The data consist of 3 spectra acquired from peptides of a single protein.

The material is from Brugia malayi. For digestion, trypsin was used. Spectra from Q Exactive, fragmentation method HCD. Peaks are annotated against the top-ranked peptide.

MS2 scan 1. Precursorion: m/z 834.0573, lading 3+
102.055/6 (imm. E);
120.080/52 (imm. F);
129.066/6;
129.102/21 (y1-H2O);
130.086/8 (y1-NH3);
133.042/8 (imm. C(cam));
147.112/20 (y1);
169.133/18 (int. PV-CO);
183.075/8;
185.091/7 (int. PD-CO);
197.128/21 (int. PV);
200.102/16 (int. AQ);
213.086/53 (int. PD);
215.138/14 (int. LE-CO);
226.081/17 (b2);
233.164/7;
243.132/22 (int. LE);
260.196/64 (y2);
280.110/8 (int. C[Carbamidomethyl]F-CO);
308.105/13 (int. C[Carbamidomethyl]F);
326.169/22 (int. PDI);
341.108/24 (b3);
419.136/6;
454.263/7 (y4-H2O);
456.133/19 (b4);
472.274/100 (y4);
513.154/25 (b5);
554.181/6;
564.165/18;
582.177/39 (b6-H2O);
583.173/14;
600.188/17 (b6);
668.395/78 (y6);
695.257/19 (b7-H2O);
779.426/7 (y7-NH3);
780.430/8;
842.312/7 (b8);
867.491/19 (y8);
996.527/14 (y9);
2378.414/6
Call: [Gln->pyro-Glu]-QNDDGSLELEC[Carbamidomethyl]FLEAQPVPDIK (firm, 99%)

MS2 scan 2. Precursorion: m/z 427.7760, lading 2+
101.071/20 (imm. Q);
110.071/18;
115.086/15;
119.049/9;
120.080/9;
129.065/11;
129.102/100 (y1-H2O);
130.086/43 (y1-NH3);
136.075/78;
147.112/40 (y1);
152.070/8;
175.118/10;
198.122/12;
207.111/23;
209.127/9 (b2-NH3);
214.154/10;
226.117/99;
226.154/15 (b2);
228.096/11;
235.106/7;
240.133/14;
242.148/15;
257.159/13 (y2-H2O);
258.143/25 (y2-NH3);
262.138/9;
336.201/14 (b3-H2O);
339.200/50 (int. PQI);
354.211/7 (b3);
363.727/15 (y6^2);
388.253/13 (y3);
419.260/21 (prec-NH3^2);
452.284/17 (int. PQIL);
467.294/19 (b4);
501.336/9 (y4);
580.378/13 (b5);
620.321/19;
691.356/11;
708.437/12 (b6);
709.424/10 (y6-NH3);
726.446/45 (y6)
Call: KPQILQK (firm, 99%)

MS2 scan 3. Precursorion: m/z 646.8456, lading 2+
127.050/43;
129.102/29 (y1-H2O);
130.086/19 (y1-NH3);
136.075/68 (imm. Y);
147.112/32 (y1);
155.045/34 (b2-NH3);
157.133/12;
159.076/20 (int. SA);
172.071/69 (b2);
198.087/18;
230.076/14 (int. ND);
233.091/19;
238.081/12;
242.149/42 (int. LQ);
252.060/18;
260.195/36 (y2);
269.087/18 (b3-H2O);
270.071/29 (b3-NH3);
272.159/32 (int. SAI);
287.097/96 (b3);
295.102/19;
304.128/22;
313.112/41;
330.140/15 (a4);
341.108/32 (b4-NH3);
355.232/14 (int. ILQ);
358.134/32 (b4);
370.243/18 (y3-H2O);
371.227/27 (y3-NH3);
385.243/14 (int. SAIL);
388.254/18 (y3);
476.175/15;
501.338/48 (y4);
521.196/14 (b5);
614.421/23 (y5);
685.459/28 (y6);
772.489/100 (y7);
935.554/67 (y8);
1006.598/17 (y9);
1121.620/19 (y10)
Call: GNDAYSAILQIK (firm, 99%)

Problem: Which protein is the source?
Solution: BMA-DIM-1 (bma-dim-1, A0A0K0J5A2).

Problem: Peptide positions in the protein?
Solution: QNDDGSLELECFLEAQPVPDIK (17-38), GNDAYSAILQIK (60-71), KPQILQK (213-219).

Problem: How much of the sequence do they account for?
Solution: The protein has 321 residues and they cover 41 of them (13%).